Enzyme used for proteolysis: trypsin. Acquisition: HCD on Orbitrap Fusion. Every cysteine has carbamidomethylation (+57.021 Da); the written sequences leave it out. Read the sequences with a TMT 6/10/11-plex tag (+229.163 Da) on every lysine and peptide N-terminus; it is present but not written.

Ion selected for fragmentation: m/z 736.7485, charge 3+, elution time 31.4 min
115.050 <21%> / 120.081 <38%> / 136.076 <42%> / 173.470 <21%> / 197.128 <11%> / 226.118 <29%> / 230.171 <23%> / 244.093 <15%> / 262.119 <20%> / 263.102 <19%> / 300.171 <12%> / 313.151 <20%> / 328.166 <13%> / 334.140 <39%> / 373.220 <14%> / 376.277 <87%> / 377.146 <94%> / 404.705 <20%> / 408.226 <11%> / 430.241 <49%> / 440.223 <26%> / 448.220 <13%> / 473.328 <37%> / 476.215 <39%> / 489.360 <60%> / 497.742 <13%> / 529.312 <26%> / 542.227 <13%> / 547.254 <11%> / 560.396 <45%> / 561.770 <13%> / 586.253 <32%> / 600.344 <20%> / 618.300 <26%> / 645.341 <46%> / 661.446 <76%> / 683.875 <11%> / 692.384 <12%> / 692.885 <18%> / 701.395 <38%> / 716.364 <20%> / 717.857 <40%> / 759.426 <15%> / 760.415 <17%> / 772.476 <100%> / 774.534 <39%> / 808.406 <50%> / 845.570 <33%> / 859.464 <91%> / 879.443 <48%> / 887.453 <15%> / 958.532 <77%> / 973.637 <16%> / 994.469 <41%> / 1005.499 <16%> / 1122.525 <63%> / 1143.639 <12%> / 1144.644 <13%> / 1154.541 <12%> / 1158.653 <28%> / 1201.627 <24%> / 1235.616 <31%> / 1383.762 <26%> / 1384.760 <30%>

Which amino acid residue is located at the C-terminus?
Lysine (K).

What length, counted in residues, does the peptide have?
Length: 17 residues.

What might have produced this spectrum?
1. AEGGTYADQLQALTAIK (confidence 0.99)

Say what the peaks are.
- y1, 376.277
- y4, 661.446
- b9, 1122.525
- y2, 489.360
- b6, 808.406
- b7, 879.443
- b5, 645.341
- y3, 560.396
- Imm-Y, 136.076
- b8, 994.469
- y5, 774.534
- y6, 845.570
- b10, 1235.616
- whole tag, 230.171
- int. EGG, 244.093